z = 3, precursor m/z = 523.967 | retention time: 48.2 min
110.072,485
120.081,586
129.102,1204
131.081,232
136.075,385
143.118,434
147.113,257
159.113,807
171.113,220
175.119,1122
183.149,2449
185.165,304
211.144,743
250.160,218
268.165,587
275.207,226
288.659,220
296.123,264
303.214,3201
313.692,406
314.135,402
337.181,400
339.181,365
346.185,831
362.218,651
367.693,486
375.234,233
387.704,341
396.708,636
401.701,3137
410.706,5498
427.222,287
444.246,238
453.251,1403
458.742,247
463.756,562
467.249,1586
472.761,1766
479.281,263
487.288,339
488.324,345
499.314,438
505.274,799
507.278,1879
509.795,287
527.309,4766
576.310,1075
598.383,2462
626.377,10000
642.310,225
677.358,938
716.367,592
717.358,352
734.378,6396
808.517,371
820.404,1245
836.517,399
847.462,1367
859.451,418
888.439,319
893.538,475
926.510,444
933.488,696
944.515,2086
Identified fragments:
m/z 175.119: y1
m/z 303.214: y2
m/z 505.274: y4
m/z 576.310: y5
m/z 288.659: y5^2
m/z 677.358: y6
m/z 339.181: y6^2
m/z 734.378: y7
m/z 367.693: y7^2
m/z 847.462: y8
m/z 944.515: y9
m/z 472.761: y9^2
m/z 527.309: b4
m/z 626.377: b5
m/z 313.692: b5^2
m/z 362.218: b6^2
m/z 836.517: b7
m/z 893.538: b8
m/z 716.367: y7-18
m/z 717.358: y7-17
m/z 926.510: y9-18
m/z 463.756: y9-18^2
m/z 499.314: a4
m/z 598.383: a5
m/z 808.517: a7
m/z 143.118: int AV-28
m/z 171.113: int AV
m/z 183.149: int PI-28
m/z 211.144: int PI
m/z 268.165: int AVP
Proposed sequence: RLWAVPIGTASDKR, 99%
PTMs: none; Elemental formula: C70H116N22O19; Monoisotopic mass: 1568.8787 Da; Share of listed intensity explained: 64%; Protein: Pyrrolo-quinoline quinone (Pden_2426, A1B4R9); Organism: Paracoccus denitrificans

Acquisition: Biological source: Paracoccus denitrificans SD1. The sample: material: cells. Proteins were cut into peptides with trypsin. Instrument and fragmentation method: Orbitrap Exploris 480, HCD.